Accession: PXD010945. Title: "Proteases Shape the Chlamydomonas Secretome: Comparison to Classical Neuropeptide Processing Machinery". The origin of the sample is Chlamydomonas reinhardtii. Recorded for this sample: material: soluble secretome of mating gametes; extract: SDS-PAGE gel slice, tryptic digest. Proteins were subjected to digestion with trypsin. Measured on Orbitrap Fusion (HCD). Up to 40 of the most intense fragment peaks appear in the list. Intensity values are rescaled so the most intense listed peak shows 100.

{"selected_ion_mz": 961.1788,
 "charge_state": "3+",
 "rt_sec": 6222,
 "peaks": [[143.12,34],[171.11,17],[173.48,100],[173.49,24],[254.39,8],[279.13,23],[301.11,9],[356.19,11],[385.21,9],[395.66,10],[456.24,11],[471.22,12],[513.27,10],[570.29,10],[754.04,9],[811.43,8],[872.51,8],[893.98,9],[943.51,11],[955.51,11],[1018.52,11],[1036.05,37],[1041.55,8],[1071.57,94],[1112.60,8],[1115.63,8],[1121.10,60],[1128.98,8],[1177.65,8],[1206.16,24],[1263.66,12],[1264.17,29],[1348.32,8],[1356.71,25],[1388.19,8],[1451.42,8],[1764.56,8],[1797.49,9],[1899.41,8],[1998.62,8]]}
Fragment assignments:
- a2, 143.12
- b2, 171.11
- GQD internal, 301.11
- b4, 356.19
- DGLV internal, 385.21
- VDIQ internal, 456.24
- b5, 471.22
- b9, 811.43
- y8, 872.51
- y16(2+), 893.98
- y17(2+), 943.51
- precursor-NH3(3+), 955.51
- y19(2+), 1036.05
- y20(2+), 1071.57
- y21-NH3(2+), 1112.60
- y10, 1115.63
- y21(2+), 1121.10
- y22(2+), 1177.65
- y23(2+), 1206.16
- y24(2+), 1263.66
- y24(2+) 13C, 1264.17
Peptide call: AVGQDGLVAGQVVDIQSEDKEVGLDVLK
Conf.: very likely
Molecular formula: C124H209N33O45; Intensity explained: 59%; Bonds covered: 11 of 27; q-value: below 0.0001; Species: Chlamydomonas reinhardtii; Order taken from the database: A1-V2, G3-Q4, G10-Q11, V13-E18, D19-K20, E21-K28